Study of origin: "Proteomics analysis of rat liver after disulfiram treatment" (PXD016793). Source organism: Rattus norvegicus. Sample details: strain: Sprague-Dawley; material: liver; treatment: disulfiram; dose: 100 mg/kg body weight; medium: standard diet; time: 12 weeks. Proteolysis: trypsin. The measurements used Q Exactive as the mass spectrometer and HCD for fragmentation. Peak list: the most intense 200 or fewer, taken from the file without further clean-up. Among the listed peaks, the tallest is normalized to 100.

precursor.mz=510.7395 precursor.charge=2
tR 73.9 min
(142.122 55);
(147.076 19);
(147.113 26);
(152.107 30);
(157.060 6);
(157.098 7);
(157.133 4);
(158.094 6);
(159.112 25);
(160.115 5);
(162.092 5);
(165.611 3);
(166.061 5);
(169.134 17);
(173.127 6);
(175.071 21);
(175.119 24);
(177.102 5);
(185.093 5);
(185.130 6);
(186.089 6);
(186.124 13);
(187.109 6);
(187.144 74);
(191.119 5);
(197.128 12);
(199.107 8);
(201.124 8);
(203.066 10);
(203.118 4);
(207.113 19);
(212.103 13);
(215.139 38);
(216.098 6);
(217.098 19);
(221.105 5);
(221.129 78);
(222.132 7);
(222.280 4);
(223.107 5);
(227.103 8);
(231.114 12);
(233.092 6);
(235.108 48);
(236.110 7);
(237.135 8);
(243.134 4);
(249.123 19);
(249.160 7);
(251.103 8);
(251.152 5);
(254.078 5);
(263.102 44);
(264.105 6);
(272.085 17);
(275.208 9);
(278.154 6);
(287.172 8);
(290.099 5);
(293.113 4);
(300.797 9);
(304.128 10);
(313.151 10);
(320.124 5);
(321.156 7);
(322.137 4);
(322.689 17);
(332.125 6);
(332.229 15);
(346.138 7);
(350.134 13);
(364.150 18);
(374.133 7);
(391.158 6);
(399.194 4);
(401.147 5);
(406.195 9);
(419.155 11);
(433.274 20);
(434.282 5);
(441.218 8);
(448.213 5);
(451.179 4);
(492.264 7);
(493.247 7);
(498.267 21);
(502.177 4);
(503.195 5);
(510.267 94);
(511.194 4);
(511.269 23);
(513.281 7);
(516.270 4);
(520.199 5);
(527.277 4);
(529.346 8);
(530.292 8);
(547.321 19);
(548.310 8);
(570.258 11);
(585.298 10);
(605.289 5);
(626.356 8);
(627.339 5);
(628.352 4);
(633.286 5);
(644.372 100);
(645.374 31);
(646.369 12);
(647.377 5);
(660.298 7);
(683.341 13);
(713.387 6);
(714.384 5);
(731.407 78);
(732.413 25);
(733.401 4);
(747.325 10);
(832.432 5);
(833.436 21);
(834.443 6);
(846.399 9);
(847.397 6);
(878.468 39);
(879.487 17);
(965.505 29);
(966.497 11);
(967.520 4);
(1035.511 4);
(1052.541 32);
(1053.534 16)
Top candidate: SSYLEYMK, highly likely, 90%
Modifications: none | Elemental formula: C46H69N9O15S | Error: +1.0 ppm | Backbone bonds with an ion: 6 of 7 | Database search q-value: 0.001 | Source protein: Catechol O-methyltransferase (Comt, P22734) | Protein positions: 238-245 | Species: Rattus norvegicus | Specificity: one end was not made by the enzyme
Fragment ions:
147.076,a2
147.113,y1
157.060,b2-H2O
175.071,b2
278.154,y2
320.124,b3-H2O
441.218,y3
570.258,y4
683.341,y5
846.399,y6
847.397,y6 isotope